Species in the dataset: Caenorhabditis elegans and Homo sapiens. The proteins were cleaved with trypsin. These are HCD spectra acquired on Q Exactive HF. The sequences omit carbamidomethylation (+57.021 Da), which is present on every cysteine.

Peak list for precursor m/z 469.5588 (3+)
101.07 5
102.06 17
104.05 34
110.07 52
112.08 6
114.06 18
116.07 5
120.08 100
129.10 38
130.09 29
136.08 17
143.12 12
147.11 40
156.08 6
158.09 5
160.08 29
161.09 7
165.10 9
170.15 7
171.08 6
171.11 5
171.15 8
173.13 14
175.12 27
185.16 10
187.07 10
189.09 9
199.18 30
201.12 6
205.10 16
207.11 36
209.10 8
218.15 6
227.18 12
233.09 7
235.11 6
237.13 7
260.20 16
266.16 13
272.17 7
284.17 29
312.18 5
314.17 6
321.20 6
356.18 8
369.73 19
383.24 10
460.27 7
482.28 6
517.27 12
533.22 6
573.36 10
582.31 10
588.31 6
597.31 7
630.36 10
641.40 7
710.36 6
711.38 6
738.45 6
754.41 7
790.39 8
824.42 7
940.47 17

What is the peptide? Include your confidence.
MTSFGEEELVHK
Estimated probability: 99%

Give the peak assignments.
{"147.11": "y1+", "284.17": "y2+", "383.24": "y3+", "754.41": "y6+", "940.47": "y8+", "233.09": "b2+", "129.10": "y1-H2O+", "130.09": "y1-NH3+", "266.16": "y2-H2O+", "205.10": "a2+", "102.06": "imm E", "104.05": "imm M", "110.07": "imm H", "120.08": "imm F"}

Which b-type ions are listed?
b2.

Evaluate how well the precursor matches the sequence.
m/z (calc) = 469.5589; error = -0.1 ppm.